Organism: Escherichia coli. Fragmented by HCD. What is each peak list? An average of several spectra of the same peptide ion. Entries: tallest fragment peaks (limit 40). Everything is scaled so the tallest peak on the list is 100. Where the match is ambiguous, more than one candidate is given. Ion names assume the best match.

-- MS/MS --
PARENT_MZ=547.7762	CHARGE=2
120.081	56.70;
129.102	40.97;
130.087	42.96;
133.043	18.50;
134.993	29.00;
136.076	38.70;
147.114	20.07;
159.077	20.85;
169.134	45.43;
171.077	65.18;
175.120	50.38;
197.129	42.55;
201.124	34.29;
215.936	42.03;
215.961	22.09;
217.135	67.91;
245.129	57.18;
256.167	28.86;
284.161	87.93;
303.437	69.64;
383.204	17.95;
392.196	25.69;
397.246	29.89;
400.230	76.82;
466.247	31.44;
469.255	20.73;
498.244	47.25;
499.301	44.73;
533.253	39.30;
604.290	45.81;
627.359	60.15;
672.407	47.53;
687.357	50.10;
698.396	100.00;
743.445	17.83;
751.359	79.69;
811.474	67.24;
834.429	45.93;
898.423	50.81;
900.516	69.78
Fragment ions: 175.120 -> y1, 533.253 -> y4, 604.290 -> y5, 751.359 -> y6, 898.423 -> y7, 498.244 -> y8++, 197.129 -> b2, 469.255 -> y4-CH4SO, 687.357 -> y6-CH4SO, 834.429 -> y7-CH4SO, 466.247 -> y8-CH4SO++, 169.134 -> a2, 392.196 -> int PFF, 120.081 -> immonium F
Proposed sequence: VPFFAPNM[+15.9949]R
Confidence in the match: 0.99
Molecular formula: C51H75N13O12S
Matched intensity: 34%
Protein match: Intermembrane transport protein PqiB (pqiB, P43671)
Species: Escherichia coli
Residues the ladder does not order: P6-M8